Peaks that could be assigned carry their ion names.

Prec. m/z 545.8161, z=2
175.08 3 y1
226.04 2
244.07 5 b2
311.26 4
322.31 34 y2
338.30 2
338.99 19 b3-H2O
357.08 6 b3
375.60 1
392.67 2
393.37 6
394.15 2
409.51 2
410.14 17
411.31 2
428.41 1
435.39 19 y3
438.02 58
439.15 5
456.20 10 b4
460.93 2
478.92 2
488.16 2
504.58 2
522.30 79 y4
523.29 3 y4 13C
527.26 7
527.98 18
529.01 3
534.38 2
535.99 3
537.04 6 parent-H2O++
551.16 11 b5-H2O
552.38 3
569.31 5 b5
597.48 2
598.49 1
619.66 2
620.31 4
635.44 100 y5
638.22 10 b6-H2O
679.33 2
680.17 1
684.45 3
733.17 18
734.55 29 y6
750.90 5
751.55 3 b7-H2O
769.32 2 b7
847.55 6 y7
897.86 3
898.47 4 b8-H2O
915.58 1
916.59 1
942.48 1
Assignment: ENLVLSLFR
Match probability: 99%
Competing matches: -
Mods: none
Calculated mass: 1089.6182 Da
Intensity explained: 65%
Observed mass: 1089.618 Da

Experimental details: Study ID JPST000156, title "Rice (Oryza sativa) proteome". The sample originates from Oryza sativa. Sample conditions: material: undifferentiated cultured cells; extract: tryptic digest. Enzyme: trypsin. The mass spectrometer used for acquisition was LTQ Orbitrap. Expect fragment mass errors of up to 0.5 m/z.